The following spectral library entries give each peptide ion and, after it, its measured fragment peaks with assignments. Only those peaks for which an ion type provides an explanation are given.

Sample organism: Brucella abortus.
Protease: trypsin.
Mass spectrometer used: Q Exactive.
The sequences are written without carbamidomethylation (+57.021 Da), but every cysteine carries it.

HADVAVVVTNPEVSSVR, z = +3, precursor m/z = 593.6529
175.120;131 [y1]
183.113;76 [VT-18 internal]
199.109;39 [PE-28 internal]
201.124;27 [VT internal]
209.104;83 [b2]
216.098;25 [TN internal]
227.104;93 [PE internal]
297.155;29 [b6^2]
324.130;74 [b3]
326.172;28 [PEV internal]
346.693;75 [b7^2]
361.220;32 [y3]
378.209;28 [y7-18^2]
387.212;217 [y7^2]
395.203;24 [a4]
423.199;165 [b4]
448.254;150 [y4]
494.236;339 [b5]
547.322;261 [y5]
658.354;83 [y6-18]
664.377;79 [a7]
676.361;139 [y6]
692.375;643 [b7]
773.417;1000 [y7]
791.441;90 [b8]
870.438;38 [y8-17]
874.478;32 [b9-18]
887.460;194 [y8]
971.476;24 [y9-17]
988.508;293 [y9]
1087.566;33 [y10]
1088.577;38 [y10+i]
Match confidence: confident

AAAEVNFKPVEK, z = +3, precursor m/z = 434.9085
120.081;559 [imm. F]
129.103;439 [y1-18]
130.087;250 [y1-17]
147.113;387 [y1]
214.119;170 [b3]
258.146;230 [y2-18]
272.124;119 [AAE internal]
276.156;150 [y2]
300.156;51 [AEV internal]
325.152;54 [b4-18]
326.171;134 [PVE internal]
361.186;46 [VNF internal]
422.731;51 [y7-17^2]
431.245;184 [y7^2]
454.267;112 [y4-18]
472.277;1000 [y4]
480.779;179 [y8^2]
536.294;73 [y9-18^2]
545.307;51 [y9^2]
580.819;145 [y10^2]
600.373;248 [y5]
616.334;41 [y11^2]
747.442;314 [y6]
844.454;135 [y7-17]
861.486;531 [y7]
960.549;228 [y8]
Match confidence: confident